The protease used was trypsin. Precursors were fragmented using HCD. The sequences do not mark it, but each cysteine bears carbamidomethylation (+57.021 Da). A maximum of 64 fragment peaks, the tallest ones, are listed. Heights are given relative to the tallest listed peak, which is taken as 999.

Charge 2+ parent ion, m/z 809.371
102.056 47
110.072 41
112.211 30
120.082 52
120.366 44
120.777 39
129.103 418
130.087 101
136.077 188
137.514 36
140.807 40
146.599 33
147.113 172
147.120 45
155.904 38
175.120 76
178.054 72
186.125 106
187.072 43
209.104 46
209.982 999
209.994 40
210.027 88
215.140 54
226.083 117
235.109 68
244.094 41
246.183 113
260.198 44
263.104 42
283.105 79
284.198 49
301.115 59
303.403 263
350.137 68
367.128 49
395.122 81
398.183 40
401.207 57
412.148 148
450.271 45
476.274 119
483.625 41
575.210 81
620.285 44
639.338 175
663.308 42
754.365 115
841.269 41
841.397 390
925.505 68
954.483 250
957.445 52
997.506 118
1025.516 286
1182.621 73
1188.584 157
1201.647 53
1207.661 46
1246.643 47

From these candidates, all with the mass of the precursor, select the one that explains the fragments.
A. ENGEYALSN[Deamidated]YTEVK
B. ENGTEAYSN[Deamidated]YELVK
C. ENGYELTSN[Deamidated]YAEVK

Choice A (ENGEYALSN[Deamidated]YTEVK).

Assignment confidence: secure, 99%
Ion assignments:
147.11 → y1
246.18 → y2
476.27 → y4
639.34 → y5
754.37 → y6
841.40 → y7
954.48 → y8
1025.52 → y9
1188.58 → y10
244.09 → b2
301.12 → b3
129.10 → y1-H2O
130.09 → y1-NH3
226.08 → b2-H2O
283.11 → b3-H2O
412.15 → b4-H2O
575.21 → b5-H2O
102.06 → a1
187.07 → GE internal
235.11 → YA internal
350.14 → GEY internal
136.08 → imm. Y